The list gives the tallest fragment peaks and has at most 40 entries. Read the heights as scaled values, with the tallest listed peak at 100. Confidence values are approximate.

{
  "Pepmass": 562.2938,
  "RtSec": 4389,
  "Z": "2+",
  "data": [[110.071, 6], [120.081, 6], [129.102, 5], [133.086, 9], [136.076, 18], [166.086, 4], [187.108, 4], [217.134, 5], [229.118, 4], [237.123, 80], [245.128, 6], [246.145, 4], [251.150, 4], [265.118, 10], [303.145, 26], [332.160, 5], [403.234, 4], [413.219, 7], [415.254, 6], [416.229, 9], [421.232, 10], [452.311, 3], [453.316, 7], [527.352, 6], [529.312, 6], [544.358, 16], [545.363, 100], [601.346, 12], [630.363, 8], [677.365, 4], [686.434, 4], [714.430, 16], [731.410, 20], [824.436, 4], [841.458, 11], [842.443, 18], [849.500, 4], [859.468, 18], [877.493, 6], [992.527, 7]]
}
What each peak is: 166.086 -> y1 +F, 303.145 -> y2 +H, 416.229 -> y3 +L, 529.312 -> y4 +L, 630.363 -> y5 +T, 731.410 -> y6 +T, 859.468 -> y7 +Q, 265.118 -> b2 +TY, 841.458 -> y7-H2O, 842.443 -> y7-NH3, 421.232 -> y7-H2O 2+, 237.123 -> a2, 251.150 -> internal LH, 110.071 -> imm. H, 120.081 -> imm. F, 136.076 -> imm. Y
Interpretation: TYQTTLLHF (firm, 99%)
Elemental formula: C53H78N12O15 | Theoretical neutral mass: 1122.5710 Da | Error: +1.9 ppm | Bond coverage: 7 of 8 | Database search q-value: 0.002 | Source protein: Islet cell autoantigen 1 (ICA1, Q05084) | Measured neutral mass: 1122.573 Da | Order not fixed by the main ion series: T1-Y2

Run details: The sample analysed here came from Homo sapiens. Experimental condition: extract: HLA-I bound peptides (immunoprecipitation). The experiment did not involve protease digestion of the sample. Setup: Orbitrap Fusion Lumos, HCD.